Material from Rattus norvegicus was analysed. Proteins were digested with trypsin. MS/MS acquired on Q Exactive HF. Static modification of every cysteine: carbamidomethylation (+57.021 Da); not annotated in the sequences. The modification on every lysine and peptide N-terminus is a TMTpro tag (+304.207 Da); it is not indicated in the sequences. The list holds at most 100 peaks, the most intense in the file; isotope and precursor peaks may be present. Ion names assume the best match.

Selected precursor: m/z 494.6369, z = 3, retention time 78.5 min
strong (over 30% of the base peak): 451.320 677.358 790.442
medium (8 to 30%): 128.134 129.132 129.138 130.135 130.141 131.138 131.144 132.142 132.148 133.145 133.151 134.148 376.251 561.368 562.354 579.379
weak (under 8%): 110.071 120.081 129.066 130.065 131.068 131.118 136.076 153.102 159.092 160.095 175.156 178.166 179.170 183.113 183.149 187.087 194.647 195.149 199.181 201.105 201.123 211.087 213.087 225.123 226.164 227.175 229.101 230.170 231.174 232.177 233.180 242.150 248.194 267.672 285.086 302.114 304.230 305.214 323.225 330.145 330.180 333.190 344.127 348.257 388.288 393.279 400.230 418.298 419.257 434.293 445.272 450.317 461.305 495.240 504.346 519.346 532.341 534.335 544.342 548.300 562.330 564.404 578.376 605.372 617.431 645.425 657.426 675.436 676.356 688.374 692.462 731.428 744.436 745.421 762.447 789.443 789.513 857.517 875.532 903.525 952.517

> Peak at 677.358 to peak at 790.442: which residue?
Subtraction gives 113.084, which matches the residue mass of leucine or isoleucine (L/I) (113.084).

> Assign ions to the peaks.
128.134 [reporter], 129.132 [reporter], 129.138 [reporter], 130.135 [reporter], 130.141 [reporter], 131.138 [reporter], 131.144 [reporter], 132.142 [reporter], 132.148 [reporter], 133.145 [reporter], 133.151 [reporter], 134.148 [reporter], 159.092 [immonium W], 160.095 [immonium W 13C], 199.181 [int. LL-28], 226.164 [y1^2], 227.175 [int. LL], 242.150 [int. LQ], 302.114 [int. WD], 305.214 [tag ion], 348.257 [a1], 376.251 [b1], 434.293 [y1-17], 451.320 [y1], 534.335 [a2], 561.368 [y2-18], 562.330 [b2], 562.354 [y2-17], 579.379 [y2], 675.436 [y3-17], 677.358 [b3], 692.462 [y3], 762.447 [a4], 790.442 [b4], 875.532 [a5], 903.525 [b5]

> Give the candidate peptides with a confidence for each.
AWDLLQK, high, 99%